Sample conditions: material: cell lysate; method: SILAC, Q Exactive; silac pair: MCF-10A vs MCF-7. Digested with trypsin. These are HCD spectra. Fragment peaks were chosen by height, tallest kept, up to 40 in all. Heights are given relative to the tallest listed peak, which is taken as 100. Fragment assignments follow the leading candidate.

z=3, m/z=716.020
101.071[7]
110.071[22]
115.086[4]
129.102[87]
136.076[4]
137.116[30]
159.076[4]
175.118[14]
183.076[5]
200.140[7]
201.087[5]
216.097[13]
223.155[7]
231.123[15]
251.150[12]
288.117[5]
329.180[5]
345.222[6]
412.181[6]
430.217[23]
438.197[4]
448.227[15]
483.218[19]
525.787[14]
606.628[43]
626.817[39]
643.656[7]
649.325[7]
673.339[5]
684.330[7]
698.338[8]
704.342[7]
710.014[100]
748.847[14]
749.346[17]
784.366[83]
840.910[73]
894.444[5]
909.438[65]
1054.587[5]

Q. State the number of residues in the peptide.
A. It has 18 residues.

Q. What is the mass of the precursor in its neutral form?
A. Mass (neutral) 2145.038 Da, computed as (m/z − 1.00728) × 3.

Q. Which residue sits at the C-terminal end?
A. The residue is arginine (R).

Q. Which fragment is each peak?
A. 175.118 (y1 +R), 345.222 (y3 +VA), 525.787 (y8++), 626.817 (y10++ +SD), 684.330 (y11++ +D), 748.847 (y12++ +E), 784.366 (y13++ +A), 840.910 (y14++ +I), 909.438 (y15++ +H), 606.628 (y15+++), 649.325 (y16+++ +K), 201.087 (b2 +EA), 329.180 (b3 +K), 749.346 (y6-NH3), 183.076 (b2-H2O), 448.227 (b4-H2O), 710.014 (precursor-H2O+++), 200.140 (int(AK)), 223.155 (int(HI-CO)), 251.150 (int(HI)), 110.071 (imm(H)), 136.076 (imm(Y))

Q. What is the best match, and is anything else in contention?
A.
1) EAKHIAEDSDRKYEEVAR (high)